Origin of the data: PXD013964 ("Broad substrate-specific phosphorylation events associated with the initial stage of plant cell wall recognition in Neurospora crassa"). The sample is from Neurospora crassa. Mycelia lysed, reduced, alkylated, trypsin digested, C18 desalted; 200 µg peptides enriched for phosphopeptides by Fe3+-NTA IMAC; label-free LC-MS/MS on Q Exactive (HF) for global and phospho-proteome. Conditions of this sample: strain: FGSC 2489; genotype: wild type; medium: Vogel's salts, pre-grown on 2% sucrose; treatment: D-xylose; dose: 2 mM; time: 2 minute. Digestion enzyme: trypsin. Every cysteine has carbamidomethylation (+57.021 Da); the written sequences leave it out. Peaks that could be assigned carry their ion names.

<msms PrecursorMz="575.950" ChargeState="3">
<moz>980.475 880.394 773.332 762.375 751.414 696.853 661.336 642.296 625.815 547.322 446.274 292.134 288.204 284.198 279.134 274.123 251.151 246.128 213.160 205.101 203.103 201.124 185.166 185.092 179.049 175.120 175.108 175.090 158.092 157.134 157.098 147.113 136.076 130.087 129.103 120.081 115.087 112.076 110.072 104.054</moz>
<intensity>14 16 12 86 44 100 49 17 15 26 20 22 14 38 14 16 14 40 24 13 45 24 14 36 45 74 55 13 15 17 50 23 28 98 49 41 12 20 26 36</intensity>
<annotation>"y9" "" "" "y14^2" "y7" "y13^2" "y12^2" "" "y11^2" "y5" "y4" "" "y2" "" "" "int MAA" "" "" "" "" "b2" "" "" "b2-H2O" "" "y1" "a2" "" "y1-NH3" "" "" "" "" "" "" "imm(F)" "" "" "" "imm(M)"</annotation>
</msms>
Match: TTMAANRNDGFTSALR, 0.99
Calculated monoisotopic mass: 1724.8264 Da | Explained intensity: 52% | Backbone bonds with an ion: 10 of 15 | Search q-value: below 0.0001 | Protein match: Mitochondrial DNA replication protein YHM2 (NCU01689, V5INK3) | Position in protein: 49-64 | Residues the ladder does not order: N6-R7, N8-D9, G10-F11, S13-A14